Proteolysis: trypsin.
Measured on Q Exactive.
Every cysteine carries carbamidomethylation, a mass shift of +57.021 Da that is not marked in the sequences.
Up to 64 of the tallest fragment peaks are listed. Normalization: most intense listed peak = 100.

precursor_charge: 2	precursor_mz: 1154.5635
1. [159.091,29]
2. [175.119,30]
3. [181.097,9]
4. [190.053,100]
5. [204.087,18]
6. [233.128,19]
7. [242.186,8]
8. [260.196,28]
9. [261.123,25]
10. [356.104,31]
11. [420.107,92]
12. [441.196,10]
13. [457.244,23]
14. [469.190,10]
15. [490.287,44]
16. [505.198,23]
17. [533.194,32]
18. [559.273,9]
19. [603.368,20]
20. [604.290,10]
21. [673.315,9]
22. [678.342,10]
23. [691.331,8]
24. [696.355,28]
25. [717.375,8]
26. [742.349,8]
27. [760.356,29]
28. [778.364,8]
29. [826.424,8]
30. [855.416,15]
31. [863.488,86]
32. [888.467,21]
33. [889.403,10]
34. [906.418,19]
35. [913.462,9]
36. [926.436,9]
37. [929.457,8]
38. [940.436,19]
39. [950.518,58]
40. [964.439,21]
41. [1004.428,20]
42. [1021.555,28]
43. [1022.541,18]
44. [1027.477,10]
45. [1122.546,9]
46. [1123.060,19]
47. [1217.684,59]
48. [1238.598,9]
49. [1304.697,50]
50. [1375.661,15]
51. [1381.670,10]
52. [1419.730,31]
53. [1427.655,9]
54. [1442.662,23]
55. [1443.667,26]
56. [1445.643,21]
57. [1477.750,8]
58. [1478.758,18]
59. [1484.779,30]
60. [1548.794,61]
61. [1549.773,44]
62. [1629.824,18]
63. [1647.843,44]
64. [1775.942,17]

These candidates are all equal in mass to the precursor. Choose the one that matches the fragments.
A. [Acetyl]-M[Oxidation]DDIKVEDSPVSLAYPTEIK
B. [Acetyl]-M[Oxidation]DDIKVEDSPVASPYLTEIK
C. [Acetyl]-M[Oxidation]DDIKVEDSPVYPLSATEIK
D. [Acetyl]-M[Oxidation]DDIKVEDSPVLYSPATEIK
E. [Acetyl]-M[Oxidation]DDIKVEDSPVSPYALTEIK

Result: B, [Acetyl]-M[Oxidation]DDIKVEDSPVASPYLTEIK. How many b and y ions does each candidate match? 16 for A, 20 for B, 16 for C, 16 for D and 17 for E.

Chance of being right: 0.99
Fragment assignments: 190.053: b1+ | 233.128: PY-CO internal | 242.186: y2-H2O+ | 260.196: y2+ | 261.123: PY internal | 420.107: b3+ | 469.190: b4-CH4SO+ | 490.287: y4+ | 505.198: a4+ | 533.194: b4+ | 603.368: y5+ | 696.355: b6-CH4SO+ | 742.349: b6-H2O+ | 760.356: b6+ | 863.488: y7+ | 888.467: y16++ | 889.403: b7+ | 950.518: y8+ | 1004.428: b8+ | 1021.555: y9+ | 1217.684: y11+ | 1304.697: y12+ | 1419.730: y13+ | 1427.655: b13-H2O+ | 1445.643: b13+ | 1548.794: y14+ | 1629.824: y15-H2O+ | 1647.843: y15+ | 1775.942: y16+